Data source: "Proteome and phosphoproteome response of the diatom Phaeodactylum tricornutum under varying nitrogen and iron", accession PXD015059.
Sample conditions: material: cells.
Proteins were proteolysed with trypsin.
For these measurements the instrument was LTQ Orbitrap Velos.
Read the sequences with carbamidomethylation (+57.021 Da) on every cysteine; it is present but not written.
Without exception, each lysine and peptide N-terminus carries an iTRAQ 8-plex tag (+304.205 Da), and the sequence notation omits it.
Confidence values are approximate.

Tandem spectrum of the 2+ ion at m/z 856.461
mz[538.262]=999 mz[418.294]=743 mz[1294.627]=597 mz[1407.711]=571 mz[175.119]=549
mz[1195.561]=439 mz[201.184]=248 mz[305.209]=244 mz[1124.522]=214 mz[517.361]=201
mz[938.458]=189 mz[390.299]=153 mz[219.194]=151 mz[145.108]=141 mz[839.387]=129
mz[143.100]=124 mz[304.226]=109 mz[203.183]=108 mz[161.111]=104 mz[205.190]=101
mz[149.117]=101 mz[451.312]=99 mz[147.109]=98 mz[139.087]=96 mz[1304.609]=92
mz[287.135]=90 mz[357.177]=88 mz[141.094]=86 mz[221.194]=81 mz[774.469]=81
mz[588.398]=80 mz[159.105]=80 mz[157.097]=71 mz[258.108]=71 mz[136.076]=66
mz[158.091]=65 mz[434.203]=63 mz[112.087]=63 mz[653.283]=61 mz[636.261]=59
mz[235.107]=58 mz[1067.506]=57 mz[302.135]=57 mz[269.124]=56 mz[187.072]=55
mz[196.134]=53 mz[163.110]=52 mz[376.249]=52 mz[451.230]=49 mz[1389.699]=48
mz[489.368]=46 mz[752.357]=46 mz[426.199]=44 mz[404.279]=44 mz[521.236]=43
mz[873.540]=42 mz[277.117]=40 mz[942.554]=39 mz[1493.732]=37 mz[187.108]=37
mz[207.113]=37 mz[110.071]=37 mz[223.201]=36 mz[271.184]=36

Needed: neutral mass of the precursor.
1710.907 Da, which is the difference m/z − 1.00728 multiplied by 2.

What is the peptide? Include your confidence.
IVAGEVSVDSFER
Chance of being right: 99%

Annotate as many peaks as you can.
112.09 is imm R-NH3, 158.09 is y1-NH3, 175.12 is y1, 187.07 is internal-GE, 187.11 is internal-VS, 207.11 is internal-SF-CO, 235.11 is internal-SF, 258.11 is internal-AGE, 277.12 is internal-FE, 287.14 is y2-NH3, 302.14 is internal-SVD, 357.18 is internal-VAGE, 390.30 is a1, 418.29 is b1, 434.20 is y3-NH3, 451.23 is y3, 489.37 is a2, 517.36 is b2, 521.24 is y4-NH3, 538.26 is y4, 588.40 is b3, 636.26 is y5-NH3, 653.28 is y5, 752.36 is y6, 774.47 is b5, 839.39 is y7, 873.54 is b6, 938.46 is y8, 942.55 is b7-H2O, 1067.51 is y9, 1124.52 is y10, 1195.56 is y11, 1294.63 is y12

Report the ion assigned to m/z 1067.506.
m/z 1067.506 is y9: the last 9 residues (EVSVDSFER), charge 1+.

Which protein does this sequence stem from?
Ribosomal protein (PTTT1_LOCUS50296, A0A8J9TYM9), residues 66 to 78.

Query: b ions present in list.
b1, b2, b3, b5 and b6.